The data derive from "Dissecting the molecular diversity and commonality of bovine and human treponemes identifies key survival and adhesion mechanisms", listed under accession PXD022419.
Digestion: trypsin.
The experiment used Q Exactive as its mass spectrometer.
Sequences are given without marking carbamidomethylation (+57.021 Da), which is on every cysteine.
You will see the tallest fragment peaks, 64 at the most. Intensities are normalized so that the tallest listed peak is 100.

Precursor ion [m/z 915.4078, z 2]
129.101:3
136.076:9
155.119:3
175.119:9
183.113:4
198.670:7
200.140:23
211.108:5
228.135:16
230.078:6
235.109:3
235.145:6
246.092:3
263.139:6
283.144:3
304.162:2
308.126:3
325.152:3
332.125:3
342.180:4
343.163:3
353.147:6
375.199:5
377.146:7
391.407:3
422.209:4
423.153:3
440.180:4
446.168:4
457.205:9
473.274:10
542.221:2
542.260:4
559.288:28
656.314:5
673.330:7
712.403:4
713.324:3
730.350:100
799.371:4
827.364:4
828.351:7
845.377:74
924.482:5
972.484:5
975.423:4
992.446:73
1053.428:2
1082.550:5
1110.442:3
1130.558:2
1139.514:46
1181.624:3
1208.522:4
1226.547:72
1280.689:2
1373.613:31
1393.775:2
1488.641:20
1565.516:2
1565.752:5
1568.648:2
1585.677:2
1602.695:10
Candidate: NLNDFSFFN(+0.98)GNPSAER
Chance of being right: 99%
PTMs: deamidation on N9
Error: -0.3 ppm
Matched intensity: 80%
Backbone bonds with an ion: 13 of 15
Protein match: 6-carboxy-5,6,7,8-tetrahydropterin synthase (queD, A0A0B7GTC4)
Protein positions: 69-84
Precursor neutral mass: 1828.801 Da
Peaks accounted for:
y1	175.12
y2	304.16
y3	375.20
y5	559.29
y6	673.33
y7	730.35
y8	845.38
y9	992.45
y10	1139.51
y11	1226.55
y12	1373.61
y13	1488.64
y14	1602.70
b2	228.14
b3	342.18
b4	457.21
y5-NH3	542.26
y7-NH3	713.32
y8-H2O	827.36
y8-NH3	828.35
y9-NH3	975.42
b2-NH3	211.11
b3-NH3	325.15
b4-NH3	440.18
a2	200.14
int ND	230.08
int FS	235.11
int LND	343.16
int NDF	377.15